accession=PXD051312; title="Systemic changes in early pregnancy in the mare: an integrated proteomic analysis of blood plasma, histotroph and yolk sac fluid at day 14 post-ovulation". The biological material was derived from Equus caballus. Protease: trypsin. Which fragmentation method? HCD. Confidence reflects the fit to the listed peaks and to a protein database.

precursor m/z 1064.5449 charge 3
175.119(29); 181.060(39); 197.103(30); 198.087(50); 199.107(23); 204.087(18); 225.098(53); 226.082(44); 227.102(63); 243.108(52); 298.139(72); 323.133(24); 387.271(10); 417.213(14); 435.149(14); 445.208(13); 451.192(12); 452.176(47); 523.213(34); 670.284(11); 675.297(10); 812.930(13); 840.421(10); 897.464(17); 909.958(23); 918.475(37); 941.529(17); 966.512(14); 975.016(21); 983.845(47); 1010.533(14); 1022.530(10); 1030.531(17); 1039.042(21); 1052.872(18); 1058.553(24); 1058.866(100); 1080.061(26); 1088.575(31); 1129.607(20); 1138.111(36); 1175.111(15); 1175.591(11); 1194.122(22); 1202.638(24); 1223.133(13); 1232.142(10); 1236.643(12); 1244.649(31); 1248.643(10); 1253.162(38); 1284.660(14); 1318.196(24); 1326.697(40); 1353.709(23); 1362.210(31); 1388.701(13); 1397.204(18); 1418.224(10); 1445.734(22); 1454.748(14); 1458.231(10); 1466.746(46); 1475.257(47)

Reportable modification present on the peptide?
None to report.

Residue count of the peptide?
The peptide is 26 residues long.

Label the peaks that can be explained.
175.119 y1
199.107 int. PE-CO
225.098 b2-H2O
226.082 b2-NH3
227.102 int. PE
243.108 b2
298.139 int. PEA
323.133 b3-NH3
387.271 y3
445.208 int. PEAF
451.192 b4-H2O
452.176 b4-NH3
523.213 b5-NH3
670.284 b6-NH3
675.297 int. PEAFTE
812.930 y12++
909.958 y14-NH3++
918.475 y14++
966.512 y7-NH3
975.016 y15++
983.845 y24+++
1030.531 y16-NH3++
1039.042 y16++
1058.866 parent-NH3+++
1080.061 y17-NH3++
1088.575 y17++
1129.607 y18-NH3++
1138.111 y18++
1194.122 y19-NH3++
1202.638 y19++
1244.649 y20-NH3++
1253.162 y20++
1326.697 y21++
1353.709 y22-NH3++
1362.210 y22++
1418.224 y23-NH3++
1466.746 y24-NH3++
1475.257 y24++

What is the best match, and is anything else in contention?
QNPEAFTEVVQLPNHFSNRYYNRLVR
Conf.: almost certain